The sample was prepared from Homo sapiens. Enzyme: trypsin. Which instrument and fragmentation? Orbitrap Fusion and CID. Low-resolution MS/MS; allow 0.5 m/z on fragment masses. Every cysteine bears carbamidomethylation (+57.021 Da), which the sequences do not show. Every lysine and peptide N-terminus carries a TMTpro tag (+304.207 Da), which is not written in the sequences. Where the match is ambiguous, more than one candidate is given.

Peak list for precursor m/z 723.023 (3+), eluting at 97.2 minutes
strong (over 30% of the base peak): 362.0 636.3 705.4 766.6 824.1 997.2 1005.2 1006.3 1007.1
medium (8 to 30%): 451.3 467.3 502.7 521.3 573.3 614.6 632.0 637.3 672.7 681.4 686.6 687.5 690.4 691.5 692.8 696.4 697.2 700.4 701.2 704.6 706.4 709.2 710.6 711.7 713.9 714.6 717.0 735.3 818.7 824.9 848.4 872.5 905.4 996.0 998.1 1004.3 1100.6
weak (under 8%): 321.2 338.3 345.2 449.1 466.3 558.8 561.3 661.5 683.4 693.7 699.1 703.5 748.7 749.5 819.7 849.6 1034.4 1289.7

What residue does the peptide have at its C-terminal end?
Arginine, written R.

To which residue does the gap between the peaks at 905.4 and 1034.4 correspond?
A residue mass of 129.0, that of glutamate (E), matches the observed gap of 129.0.

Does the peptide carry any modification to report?
No modification to report.

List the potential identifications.
- TDDLVREEVAPCMGDR | 99%

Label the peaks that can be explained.
y13++ at 766.6, b15++ at 997.2, y14++ at 824.1, b3+ at 636.3, b8++ at 632.0, b2+ at 521.3, y15-H2O++ at 872.5, b9++ at 681.4, b3+ M+1 at 637.3, y10-H2O++ at 573.3, b10++ at 717.0, y8+ at 905.4, b5+ at 848.4, b6++ at 502.7, y6+ at 735.3, y9+ at 1034.4, b4+ at 749.5

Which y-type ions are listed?
y6, y8, y9, y13 and y14.

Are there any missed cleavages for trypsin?
1, after R6.